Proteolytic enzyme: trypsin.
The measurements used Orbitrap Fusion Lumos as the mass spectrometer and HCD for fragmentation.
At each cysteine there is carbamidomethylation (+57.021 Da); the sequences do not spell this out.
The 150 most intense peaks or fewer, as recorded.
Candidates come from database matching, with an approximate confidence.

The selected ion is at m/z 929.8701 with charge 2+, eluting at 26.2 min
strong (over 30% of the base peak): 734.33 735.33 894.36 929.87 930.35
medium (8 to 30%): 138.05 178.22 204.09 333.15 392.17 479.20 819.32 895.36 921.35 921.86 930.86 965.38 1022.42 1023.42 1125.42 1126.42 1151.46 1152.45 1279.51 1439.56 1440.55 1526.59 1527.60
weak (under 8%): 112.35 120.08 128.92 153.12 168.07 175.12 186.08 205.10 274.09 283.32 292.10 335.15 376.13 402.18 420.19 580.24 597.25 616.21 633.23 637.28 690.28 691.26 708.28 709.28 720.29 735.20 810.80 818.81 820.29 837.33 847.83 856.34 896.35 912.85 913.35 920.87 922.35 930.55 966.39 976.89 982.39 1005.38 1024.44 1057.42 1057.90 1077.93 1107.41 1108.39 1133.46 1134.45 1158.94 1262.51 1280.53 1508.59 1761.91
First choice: FGQSCQEQCPGTSGCR, almost certain, 99%
Chemical formula: C71H111N25O28S3 | Calculated monoisotopic mass: 1857.7193 Da | Mass error: +3.4 ppm | Share of listed intensity explained: 73% | Precursor neutral mass: 1857.726 Da | Stretches of unproven order: none
Fragment ions:
  175.12 y1
  335.15 y2
  392.17 y3
  479.20 y4
  580.24 y5
  637.28 y6
  734.33 y7
  894.36 y8
  1022.42 y9
  1151.46 y10
  1279.51 y11
  1439.56 y12
  720.29 y12²⁺
  1526.59 y13
  856.34 y15²⁺
  205.10 b2
  333.15 b3
  420.19 b4
  708.28 b6
  837.33 b7
  965.38 b8
  1125.42 b9
  1005.38 y9-NH3
  1133.46 y10-H2O
  1134.45 y10-NH3
  1262.51 y11-NH3
  1508.59 y13-H2O
  818.81 y14-H2O²⁺
  847.83 y15-NH3²⁺
  402.18 b4-H2O
  690.28 b6-H2O
  691.26 b6-NH3
  819.32 b7-H2O
  820.29 b7-NH3
  1107.41 b9-H2O
  1108.39 b9-NH3
  920.87 precursor-H2O²⁺
  921.35 precursor-NH3²⁺
  929.87 precursor²⁺
  376.13 internal-QSC
  120.08 Imm-F
  709.28 b6 isotope
  735.33 y7 isotope
  895.36 y8 isotope
  921.86 precursor-NH3²⁺ isotope
  1023.42 y9 isotope
  1126.42 b9 isotope
  1527.60 y13 isotope